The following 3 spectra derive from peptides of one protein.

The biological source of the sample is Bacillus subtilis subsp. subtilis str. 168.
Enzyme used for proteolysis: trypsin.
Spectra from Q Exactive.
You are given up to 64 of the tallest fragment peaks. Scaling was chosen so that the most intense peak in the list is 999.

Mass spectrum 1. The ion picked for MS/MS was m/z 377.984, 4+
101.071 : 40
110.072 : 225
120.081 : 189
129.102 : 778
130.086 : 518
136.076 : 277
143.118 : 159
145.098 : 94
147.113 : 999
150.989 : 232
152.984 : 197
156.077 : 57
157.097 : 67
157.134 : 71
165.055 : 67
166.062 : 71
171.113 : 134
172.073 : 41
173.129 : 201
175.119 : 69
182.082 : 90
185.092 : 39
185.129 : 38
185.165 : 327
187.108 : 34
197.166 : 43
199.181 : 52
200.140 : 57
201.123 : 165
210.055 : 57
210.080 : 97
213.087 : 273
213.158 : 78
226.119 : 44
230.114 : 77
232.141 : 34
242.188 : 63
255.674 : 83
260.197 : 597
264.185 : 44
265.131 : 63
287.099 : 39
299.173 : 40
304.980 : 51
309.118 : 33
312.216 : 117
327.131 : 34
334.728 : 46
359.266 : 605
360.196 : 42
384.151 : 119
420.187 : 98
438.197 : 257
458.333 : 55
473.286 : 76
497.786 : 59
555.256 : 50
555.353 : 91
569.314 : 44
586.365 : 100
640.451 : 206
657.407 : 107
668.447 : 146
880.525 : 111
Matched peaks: 101.071 (imm. Q), 129.102 (b_2^2+), 130.086 (y_1-NH3), 143.118 (int(GI-CO)), 147.113 (y_1), 157.097 (int(GV)), 171.113 (int(GI)), 172.073 (int(NG)), 185.092 (int(PD-CO)), 185.165 (int(VL-CO)), 213.087 (int(PD)), 213.158 (int(VL)), 242.188 (y_2-H2O), 260.197 (y_2), 287.099 (int(DNG)), 299.173 (int(QGI)), 327.131 (int(PDN)), 334.728 (b_6^2+), 359.266 (y_3), 384.151 (int(PDNG)), 458.333 (y_4), 497.786 (b_9^2+), 640.451 (a_6), 668.447 (b_6), 880.525 (b_8)
Best candidate: KKQGILPDNGVVLK
Probability: 99%
Competing matches: none close

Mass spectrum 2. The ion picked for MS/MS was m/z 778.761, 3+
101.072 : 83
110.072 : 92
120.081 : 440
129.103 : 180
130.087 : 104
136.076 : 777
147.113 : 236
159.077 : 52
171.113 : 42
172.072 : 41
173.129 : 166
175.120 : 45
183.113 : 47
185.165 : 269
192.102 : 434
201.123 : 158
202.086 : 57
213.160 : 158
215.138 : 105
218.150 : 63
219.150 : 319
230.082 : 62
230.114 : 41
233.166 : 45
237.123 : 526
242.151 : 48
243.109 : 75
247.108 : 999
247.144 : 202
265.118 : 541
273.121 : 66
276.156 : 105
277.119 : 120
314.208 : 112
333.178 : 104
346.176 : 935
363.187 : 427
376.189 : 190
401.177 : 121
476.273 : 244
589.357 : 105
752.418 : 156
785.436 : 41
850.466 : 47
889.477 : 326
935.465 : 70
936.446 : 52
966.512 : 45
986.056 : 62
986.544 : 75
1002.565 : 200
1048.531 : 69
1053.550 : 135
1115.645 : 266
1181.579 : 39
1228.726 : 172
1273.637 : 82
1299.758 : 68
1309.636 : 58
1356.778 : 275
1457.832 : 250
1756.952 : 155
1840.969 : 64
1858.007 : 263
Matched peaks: 101.072 (imm. Q), 110.072 (imm. H), 129.103 (y_1-H2O), 130.087 (y_1-NH3), 136.076 (imm. Y), 147.113 (y_1), 159.077 (int(TG)), 172.072 (int(GN)), 173.129 (int(TV-CO)), 183.113 (int(TV-H2O)), 185.165 (int(VL-CO)), 201.123 (int(TV)), 213.160 (int(VL)), 215.138 (int(LT)), 230.114 (int(QT)), 237.123 (a_2), 242.151 (int(GAL)), 243.109 (int(NQ)), 247.108 (b_2-H2O), 265.118 (b_2), 273.121 (int(TGN)), 276.156 (y_2), 314.208 (int(TVL)), 346.176 (b_3-H2O), 363.187 (y_3), 401.177 (int(TGNQ)), 476.273 (y_4), 589.357 (y_5), 752.418 (y_6), 850.466 (y_15^2+), 889.477 (y_7), 986.056 (y_18^2+), 986.544 (b_18^2+), 1002.565 (y_8), 1115.645 (y_9), 1228.726 (y_10), 1299.758 (y_11), 1356.778 (y_12), 1457.832 (y_13), 1756.952 (y_16), 1840.969 (b_17-H2O), 1858.007 (y_17)
Best candidate: YTVLTGNQTGALLLHYLLSEK
Probability: 99%
Competing matches: none close

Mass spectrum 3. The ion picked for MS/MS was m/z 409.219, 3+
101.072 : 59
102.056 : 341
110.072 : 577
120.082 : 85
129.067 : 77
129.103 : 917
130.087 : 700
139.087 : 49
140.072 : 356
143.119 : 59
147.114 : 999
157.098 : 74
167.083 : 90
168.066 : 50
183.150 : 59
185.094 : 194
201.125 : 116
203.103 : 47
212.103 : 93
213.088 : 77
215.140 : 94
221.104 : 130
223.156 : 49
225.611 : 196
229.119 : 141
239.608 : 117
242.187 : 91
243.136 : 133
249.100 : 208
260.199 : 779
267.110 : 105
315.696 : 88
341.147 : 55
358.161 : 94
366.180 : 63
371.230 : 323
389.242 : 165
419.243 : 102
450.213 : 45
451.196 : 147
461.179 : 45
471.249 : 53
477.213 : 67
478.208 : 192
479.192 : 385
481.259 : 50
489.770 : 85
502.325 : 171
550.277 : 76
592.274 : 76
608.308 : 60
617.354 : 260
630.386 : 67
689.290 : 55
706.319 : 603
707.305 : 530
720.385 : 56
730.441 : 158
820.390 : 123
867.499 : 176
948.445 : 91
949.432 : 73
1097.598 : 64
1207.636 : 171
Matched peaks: 101.072 (a_1), 102.056 (imm. E), 110.072 (imm. H), 129.103 (y_1-H2O), 130.087 (y_1-NH3), 147.114 (y_1), 201.125 (int(LD-CO)), 212.103 (b_2-H2O), 213.088 (b_2-NH3), 215.140 (int(LE-CO)), 229.119 (int(LD)), 239.608 (b_4-H2O^2+), 242.187 (y_2-H2O), 243.136 (int(LE)), 249.100 (int(EH-H2O)), 260.199 (y_2), 267.110 (int(EH)), 341.147 (b_3-H2O), 358.161 (int(DLE)), 366.180 (int(HLD)), 371.230 (y_3-H2O), 389.242 (y_3), 471.249 (int(LDLE)), 478.208 (b_4-H2O), 479.192 (b_4-NH3), 489.770 (y_8-H2O^2+), 502.325 (y_4), 592.274 (b_5-NH3), 617.354 (y_5), 706.319 (b_6-H2O), 707.305 (b_6-NH3), 730.441 (y_6), 820.390 (b_7-NH3), 867.499 (y_7), 948.445 (b_8-H2O), 949.432 (b_8-NH3), 1097.598 (y_9)
Best candidate: QTEHLDLELK
Probability: 99%
Competing matches: none close

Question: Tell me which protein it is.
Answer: Phosphoglucomutase (pgcA, P18159).

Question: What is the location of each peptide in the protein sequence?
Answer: QTEHLDLELK (12-21), YTVLTGNQTGALLLHYLLSEK (320-340), KKQGILPDNGVVLK (341-354).

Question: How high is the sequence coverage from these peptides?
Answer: 45 of 581 residues, which is 8%.